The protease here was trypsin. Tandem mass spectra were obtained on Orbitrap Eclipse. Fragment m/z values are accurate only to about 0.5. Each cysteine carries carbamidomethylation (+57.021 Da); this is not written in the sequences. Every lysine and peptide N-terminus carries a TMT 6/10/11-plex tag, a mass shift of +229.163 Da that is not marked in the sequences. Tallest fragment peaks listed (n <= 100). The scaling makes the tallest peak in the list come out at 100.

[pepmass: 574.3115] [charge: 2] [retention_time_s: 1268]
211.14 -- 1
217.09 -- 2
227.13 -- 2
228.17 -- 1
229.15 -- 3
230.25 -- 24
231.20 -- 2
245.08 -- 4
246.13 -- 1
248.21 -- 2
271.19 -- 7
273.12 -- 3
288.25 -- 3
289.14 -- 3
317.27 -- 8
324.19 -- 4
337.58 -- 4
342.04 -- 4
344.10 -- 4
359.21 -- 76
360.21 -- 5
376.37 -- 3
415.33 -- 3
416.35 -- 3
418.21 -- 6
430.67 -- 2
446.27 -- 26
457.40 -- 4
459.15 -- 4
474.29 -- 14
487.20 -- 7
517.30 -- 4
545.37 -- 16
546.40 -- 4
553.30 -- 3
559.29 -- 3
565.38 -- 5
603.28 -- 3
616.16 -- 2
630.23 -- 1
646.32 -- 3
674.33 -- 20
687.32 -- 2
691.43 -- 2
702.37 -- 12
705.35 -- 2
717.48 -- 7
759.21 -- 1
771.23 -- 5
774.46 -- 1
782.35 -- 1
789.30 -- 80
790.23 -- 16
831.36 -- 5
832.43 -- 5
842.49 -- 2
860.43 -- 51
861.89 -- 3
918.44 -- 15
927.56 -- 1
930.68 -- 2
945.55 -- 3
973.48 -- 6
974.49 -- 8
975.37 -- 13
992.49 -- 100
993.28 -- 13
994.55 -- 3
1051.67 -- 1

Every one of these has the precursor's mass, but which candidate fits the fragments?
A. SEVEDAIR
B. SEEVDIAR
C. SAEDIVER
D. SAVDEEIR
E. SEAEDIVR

SEVEDAIR, option A. Matched ions (b and y): 14 for A, 11 for B, 5 for C, 8 for D and 8 for E.

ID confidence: confident
Annotation: 288.25: y2, 359.21: y3, 474.29: y4, 603.28: y5, 702.37: y6, 831.36: y7, 317.27: b1, 446.27: b2, 545.37: b3, 674.33: b4, 789.30: b5, 860.43: b6, 973.48: b7, 271.19: y2-NH3, 842.49: b6-H2O, 289.14: a1, 418.21: a2, 517.30: a3, 646.32: a4, 832.43: a6, 945.55: a7, 565.38: parent-H2O²⁺, 360.21: y3 M+1, 546.40: b3 M+1, 790.23: b5 M+1